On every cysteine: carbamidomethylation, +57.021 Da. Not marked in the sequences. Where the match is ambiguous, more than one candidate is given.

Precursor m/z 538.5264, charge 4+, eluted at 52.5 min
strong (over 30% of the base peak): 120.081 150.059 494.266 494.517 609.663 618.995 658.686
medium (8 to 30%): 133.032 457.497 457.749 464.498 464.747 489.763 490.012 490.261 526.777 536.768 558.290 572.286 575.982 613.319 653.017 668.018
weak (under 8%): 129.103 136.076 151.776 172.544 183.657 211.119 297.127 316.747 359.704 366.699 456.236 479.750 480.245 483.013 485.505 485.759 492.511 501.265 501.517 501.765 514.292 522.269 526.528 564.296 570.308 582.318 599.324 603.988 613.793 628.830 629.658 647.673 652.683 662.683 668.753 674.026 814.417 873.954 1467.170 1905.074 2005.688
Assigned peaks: [(120.08, "Imm-F"), (136.08, "Imm-Y"), (150.06, "y(1)"), (211.12, "b(2)-NH3"), (297.13, "y(2)"), (366.70, "b(6)²⁺"), (479.75, "b(8)²⁺"), (514.29, "b(13)³⁺"), (536.77, "b(9)²⁺"), (572.29, "b(10)²⁺"), (575.98, "b(15)³⁺"), (619.00, "b(16)³⁺"), (628.83, "b(11)²⁺"), (668.02, "b(17)³⁺")]
Suggested sequence: ARYGQRPENALKRANEFM (prob. 99%)
Modified residues: none | Monoisotopic mass: 2150.0803 Da | Mass error: -1.8 ppm | Intensity explained: 39% | Bonds covered: 9 of 17 | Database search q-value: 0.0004 | Organism: Trichoplusia ni | Neutral mass: 2150.076 Da | Order taken from the database: A1-R6, P7-E8, K12-R13, A14-N15

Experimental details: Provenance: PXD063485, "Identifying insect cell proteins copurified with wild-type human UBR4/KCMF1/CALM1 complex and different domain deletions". The sample analysed here came from Trichoplusia ni. The sample: strain: High Five cells; material: purified recombinant human UBR4/KCMF1/CALM1 complex with copurified insect proteins; extract: HisTrap affinity and size-exclusion purification. Digestion was done with Asp-N. Instrument = Orbitrap Exploris 480; fragmentation = HCD.